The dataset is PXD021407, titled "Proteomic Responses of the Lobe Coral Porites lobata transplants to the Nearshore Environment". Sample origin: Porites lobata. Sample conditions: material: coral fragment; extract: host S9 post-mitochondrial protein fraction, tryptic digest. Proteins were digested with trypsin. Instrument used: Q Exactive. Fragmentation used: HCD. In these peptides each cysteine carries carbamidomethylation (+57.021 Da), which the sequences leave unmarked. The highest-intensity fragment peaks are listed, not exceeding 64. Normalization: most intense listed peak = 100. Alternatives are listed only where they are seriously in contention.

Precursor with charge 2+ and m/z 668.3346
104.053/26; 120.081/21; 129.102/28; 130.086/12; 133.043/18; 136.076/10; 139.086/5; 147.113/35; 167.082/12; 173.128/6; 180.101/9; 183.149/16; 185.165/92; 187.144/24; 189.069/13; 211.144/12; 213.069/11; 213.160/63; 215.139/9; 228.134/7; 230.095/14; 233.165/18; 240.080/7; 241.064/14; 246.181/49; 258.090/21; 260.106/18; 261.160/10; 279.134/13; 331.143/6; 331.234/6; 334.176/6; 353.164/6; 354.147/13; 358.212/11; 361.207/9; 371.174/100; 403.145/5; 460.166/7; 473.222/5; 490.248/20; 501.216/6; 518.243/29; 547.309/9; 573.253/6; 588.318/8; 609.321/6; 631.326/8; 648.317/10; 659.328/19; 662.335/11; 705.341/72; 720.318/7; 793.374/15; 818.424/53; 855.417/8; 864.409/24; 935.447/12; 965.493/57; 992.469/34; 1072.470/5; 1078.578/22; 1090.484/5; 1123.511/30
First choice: CPIFIGSAEDVK
Conf.: 99%
Alternative assignments: none close
Elemental formula: C59H94N14O19S; Monoisotopic mass: 1334.6540 Da; Backbone bonds with an ion: 10 of 11; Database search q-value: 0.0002; Taxon: Porites lobata; Precursor neutral mass: 1334.655 Da; Order taken from the database: S7-A8
Fragment ions: [(147.113, "y1"), (246.181, "y2"), (361.207, "y3"), (490.248, "y4"), (648.317, "y6"), (705.341, "y7"), (818.424, "y8"), (965.493, "y9"), (1078.578, "y10"), (588.318, "y11^2"), (258.090, "b2"), (371.174, "b3"), (518.243, "b4"), (631.326, "b5"), (1090.484, "b10"), (129.102, "y1-H2O"), (130.086, "y1-NH3"), (473.222, "y4-NH3"), (240.080, "b2-H2O"), (353.164, "b3-H2O"), (1072.470, "b10-H2O"), (133.043, "a1"), (230.095, "a2"), (659.328, "prec-H2O^2"), (183.149, "int. PI-CO"), (211.144, "int. PI"), (233.165, "int. IF-CO"), (261.160, "int. IF"), (358.212, "int. PIF"), (403.145, "int. SAED"), (120.081, "imm(F)")]